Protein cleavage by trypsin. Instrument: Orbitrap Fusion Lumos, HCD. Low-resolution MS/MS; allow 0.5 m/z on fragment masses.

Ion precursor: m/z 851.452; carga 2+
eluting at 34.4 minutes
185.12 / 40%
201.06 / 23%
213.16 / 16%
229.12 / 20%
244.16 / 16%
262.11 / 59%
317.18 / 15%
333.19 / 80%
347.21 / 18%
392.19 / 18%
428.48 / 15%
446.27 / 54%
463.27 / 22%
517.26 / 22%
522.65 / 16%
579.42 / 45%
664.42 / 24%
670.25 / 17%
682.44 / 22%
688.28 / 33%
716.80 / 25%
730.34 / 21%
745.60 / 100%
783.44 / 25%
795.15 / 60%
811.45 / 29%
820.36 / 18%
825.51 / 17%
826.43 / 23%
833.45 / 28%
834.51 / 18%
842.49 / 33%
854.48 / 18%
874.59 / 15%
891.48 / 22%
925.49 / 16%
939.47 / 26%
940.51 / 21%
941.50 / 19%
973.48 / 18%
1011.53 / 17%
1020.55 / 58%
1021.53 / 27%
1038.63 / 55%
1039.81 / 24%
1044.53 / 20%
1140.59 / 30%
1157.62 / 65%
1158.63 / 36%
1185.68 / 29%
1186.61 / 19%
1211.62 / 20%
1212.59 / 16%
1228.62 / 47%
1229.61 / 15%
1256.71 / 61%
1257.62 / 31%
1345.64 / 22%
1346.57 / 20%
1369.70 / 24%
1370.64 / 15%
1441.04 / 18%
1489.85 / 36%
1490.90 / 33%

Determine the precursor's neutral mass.
1700.889 Da = 2 × (m/z − 1.00728).

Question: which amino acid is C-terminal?
K (lysine).

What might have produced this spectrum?
IVGGFAHEQVFALADK [high]

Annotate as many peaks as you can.
a2 at 185.12, b2 at 213.16, y2-H2O at 244.16, y2 at 262.11, y3 at 333.19, y4 at 446.27, y5 at 517.26, y10^2+ at 579.42, y6 or b7-H2O at 664.42, b7 at 682.44, y12^2+ at 688.28, y13^2+ at 716.80, y14^2+ at 745.60, a8 at 783.44, y15^2+ at 795.15, b8 at 811.45, prec-H2O^2+ at 842.49, y8 at 891.48, b9 at 939.47, y9 at 1020.55, b10 at 1038.63, b10 M+1 at 1039.81, y10-NH3 at 1140.59, y10 at 1157.62, y10 M+1 at 1158.63, b11 at 1185.68, b11 M+1 at 1186.61, y11-NH3 at 1211.62, y11-NH3 M+1 at 1212.59, y11 at 1228.62, y11 M+1 at 1229.61, b12 at 1256.71, b12 M+1 at 1257.62, b13 at 1369.70, b13 M+1 at 1370.64, y14 at 1489.85, y14 M+1 at 1490.90

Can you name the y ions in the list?
y2, y3, y4, y5, y8, y9, y10, y11, y12, y13, y14 and y15.